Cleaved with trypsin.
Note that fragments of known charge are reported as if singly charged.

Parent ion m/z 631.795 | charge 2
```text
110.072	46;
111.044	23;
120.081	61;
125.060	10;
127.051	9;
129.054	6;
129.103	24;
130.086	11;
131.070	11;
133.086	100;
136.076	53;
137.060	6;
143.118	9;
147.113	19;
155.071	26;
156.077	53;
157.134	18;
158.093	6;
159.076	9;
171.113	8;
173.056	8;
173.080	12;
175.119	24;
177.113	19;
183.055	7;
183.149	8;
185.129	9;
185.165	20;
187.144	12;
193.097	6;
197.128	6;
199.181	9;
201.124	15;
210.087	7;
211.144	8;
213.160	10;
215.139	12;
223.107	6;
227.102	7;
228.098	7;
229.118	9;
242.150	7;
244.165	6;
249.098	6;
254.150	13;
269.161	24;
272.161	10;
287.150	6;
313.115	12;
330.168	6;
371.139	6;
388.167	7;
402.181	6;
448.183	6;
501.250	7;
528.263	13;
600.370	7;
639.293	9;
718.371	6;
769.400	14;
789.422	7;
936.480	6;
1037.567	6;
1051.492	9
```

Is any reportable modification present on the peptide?
Yes, the peptide is modified: carbamidomethylation on C8.

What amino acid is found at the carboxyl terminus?
It is histidine (H).

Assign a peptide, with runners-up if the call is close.
DGTGYLQC[Carbamidomethyl]VLH (confidence 0.99)

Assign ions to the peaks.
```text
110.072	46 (immonium H);
111.044	23 (n/a);
120.081	61 (n/a);
125.060	10 (n/a);
127.051	9 (n/a);
129.054	6 (n/a);
129.103	24 (n/a);
130.086	11 (n/a);
131.070	11 (n/a);
133.086	100 (n/a);
136.076	53 (immonium Y);
137.060	6 (n/a);
143.118	9 (n/a);
147.113	19 (n/a);
155.071	26 (n/a);
156.077	53 (y1);
157.134	18 (n/a);
158.093	6 (n/a);
159.076	9 (n/a);
171.113	8 (n/a);
173.056	8 (b2);
173.080	12 (n/a);
175.119	24 (n/a);
177.113	19 (n/a);
183.055	7 (n/a);
183.149	8 (n/a);
185.129	9 (n/a);
185.165	20 (n/a);
187.144	12 (n/a);
193.097	6 (n/a);
197.128	6 (n/a);
199.181	9 (n/a);
201.124	15 (n/a);
210.087	7 (n/a);
211.144	8 (n/a);
213.160	10 (n/a);
215.139	12 (n/a);
223.107	6 (n/a);
227.102	7 (n/a);
228.098	7 (n/a);
229.118	9 (n/a);
242.150	7 (n/a);
244.165	6 (n/a);
249.098	6 (n/a);
254.150	13 (n/a);
269.161	24 (y2);
272.161	10 (n/a);
287.150	6 (n/a);
313.115	12 (b4-18);
330.168	6 (n/a);
371.139	6 (n/a);
388.167	7 (int(QC[Carbamidomethyl]V));
402.181	6 (int(LQC[Carbamidomethyl]));
448.183	6 (n/a);
501.250	7 (int(LQC[Carbamidomethyl]V));
528.263	13 (y4);
600.370	7 (n/a);
639.293	9 (y5-17);
718.371	6 (n/a);
769.400	14 (y6);
789.422	7 (n/a);
936.480	6 (n/a);
1037.567	6 (n/a);
1051.492	9 (n/a)
```

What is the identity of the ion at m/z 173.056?
You are looking at b2 at m/z 173.056, which corresponds to the first 2 residues (DG), charge 1+.